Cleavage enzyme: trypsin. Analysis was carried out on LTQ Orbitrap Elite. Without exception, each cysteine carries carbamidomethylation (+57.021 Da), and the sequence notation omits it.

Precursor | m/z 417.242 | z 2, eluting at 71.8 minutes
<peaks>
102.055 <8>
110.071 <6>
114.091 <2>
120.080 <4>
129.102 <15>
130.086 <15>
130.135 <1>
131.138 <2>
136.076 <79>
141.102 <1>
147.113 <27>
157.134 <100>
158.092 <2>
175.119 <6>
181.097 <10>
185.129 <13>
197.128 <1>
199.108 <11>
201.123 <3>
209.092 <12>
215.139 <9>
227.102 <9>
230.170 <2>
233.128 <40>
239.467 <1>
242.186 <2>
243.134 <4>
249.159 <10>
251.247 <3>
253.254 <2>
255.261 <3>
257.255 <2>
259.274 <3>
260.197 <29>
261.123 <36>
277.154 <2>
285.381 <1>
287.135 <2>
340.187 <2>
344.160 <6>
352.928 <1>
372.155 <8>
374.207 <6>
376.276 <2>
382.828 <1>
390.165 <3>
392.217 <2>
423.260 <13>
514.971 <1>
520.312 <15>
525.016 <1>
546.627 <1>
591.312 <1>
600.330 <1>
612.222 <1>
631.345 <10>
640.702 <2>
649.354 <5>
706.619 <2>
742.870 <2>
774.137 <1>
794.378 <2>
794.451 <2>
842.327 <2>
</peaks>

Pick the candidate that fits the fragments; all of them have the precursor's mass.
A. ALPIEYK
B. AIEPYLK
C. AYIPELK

AIEPYLK (B).

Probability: 95%
Fragment matches: 102.055 imm E | 129.102 y1-H2O | 130.086 y1-NH3 | 136.076 imm Y | 147.113 y1 | 157.134 a2 | 185.129 b2 | 199.108 internal-EP-CO | 209.092 internal-EP-H2O | 215.139 internal-IE-CO | 227.102 internal-EP | 233.128 internal-PY-CO | 242.186 y2-H2O | 243.134 internal-IE | 249.159 internal-YL-CO | 260.197 y2 | 261.123 internal-PY | 277.154 internal-YL | 340.187 internal-IEP | 372.155 internal-EPY-H2O | 374.207 internal-PYL | 390.165 internal-EPY | 423.260 y3 | 520.312 y4 | 631.345 y5-H2O | 649.354 y5